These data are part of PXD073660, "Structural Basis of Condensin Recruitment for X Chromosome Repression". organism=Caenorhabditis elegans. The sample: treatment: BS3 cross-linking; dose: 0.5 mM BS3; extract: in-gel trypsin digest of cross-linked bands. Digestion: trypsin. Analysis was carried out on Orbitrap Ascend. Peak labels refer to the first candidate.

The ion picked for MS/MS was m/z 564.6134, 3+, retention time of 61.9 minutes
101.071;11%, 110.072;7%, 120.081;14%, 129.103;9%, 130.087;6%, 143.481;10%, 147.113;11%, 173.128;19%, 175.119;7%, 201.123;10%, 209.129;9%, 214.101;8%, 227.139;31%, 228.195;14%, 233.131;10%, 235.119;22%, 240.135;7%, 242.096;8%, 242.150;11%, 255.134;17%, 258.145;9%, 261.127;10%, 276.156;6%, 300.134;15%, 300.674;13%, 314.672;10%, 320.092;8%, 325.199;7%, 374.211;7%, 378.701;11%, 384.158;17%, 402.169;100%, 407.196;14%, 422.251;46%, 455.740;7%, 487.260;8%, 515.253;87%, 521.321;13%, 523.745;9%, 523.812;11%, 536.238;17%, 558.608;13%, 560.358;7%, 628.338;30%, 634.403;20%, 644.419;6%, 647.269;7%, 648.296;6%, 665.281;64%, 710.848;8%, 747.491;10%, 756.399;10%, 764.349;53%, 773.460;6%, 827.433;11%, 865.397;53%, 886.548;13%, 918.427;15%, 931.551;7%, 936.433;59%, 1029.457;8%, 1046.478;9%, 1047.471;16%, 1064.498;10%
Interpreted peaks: 147.113 [y1 +K], 276.156 [y2 +E], 407.196 [y3 +M], 536.238 [y4 +E], 665.281 [y5 +E], 764.349 [y6 +V], 865.397 [y7 +T], 936.433 [y8 +A], 1064.498 [y9 +Q], 255.134 [b2 +[+26.0157]-EV], 402.169 [b3 +M[+15.9949]], 515.253 [b4 +L], 628.338 [b5 +L], 756.399 [b6 +Q], 827.433 [b7 +A], 129.103 [y1-H2O], 130.087 [y1-NH3], 258.145 [y2-H2O], 647.269 [y5-H2O], 918.427 [y8-H2O], 1046.478 [y9-H2O], 1047.471 [y9-NH3], 523.745 [y9-H2O++], 384.158 [b3-H2O], 227.139 [a2], 487.260 [a4], 558.608 [parent-H2O+++], 173.128 [internal TV-CO], 201.123 [internal TV], 233.131 [internal M[+15.9949]L-CO], 242.150 [internal LQ], 261.127 [internal M[+15.9949]L], 374.211 [internal M[+15.9949]LL], 101.071 [immonium Q]
Ranking:
- [+26.0157]-EVM[+15.9949]LLQATVEEMEK | 90%
Precursor error: +1.5 ppm; Intensity explained: 69%; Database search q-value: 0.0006; Source protein: Mitotic chromosome and X-chromosome-associated protein mix-1 (mix-1, Q09591); Species: Caenorhabditis elegans; Residues whose order the peaks leave open: E1-V2